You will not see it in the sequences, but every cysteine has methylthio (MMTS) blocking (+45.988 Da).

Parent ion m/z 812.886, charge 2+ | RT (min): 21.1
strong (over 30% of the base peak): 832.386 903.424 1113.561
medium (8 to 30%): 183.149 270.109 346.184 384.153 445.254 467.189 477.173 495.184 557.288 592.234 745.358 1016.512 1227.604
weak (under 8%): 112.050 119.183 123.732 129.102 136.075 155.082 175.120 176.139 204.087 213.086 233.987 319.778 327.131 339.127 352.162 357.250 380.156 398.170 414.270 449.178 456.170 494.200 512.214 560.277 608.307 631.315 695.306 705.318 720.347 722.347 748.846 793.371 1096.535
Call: GAGPDNPIASNADVNGR
Confidence: firm
Theoretical neutral mass: 1623.7601 Da | Explained intensity: 82% | Cleavages seen: 13 of 16 | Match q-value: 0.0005 | Residues the ladder does not order: G1-A2, P4-D5, N15-G16
Peak annotations: 155.082 = GP internal | 175.120 = y1 | 213.086 = PD internal | 270.109 = GPD internal | 327.131 = PDN internal | 346.184 = y3 | 380.156 = b5-H2O | 384.153 = GPDN internal | 398.170 = b5 | 445.254 = y4 | 494.200 = b6-H2O | 495.184 = b6-NH3 | 512.214 = b6 | 557.288 = y11++ | 560.277 = y5 | 592.234 = b7-NH3 | 608.307 = PDNPIA internal | 631.315 = y6 | 705.318 = b8-NH3 | 720.347 = y14++ | 722.347 = b8 | 745.358 = y7 | 748.846 = y15++ | 793.371 = b9 | 832.386 = y8 | 903.424 = y9 | 1016.512 = y10 | 1096.535 = y11-NH3 | 1113.561 = y11 | 1227.604 = y12

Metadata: Digestion: trypsin. Mass spectrometer: Orbitrap Exploris 480. Fragmentation method: HCD.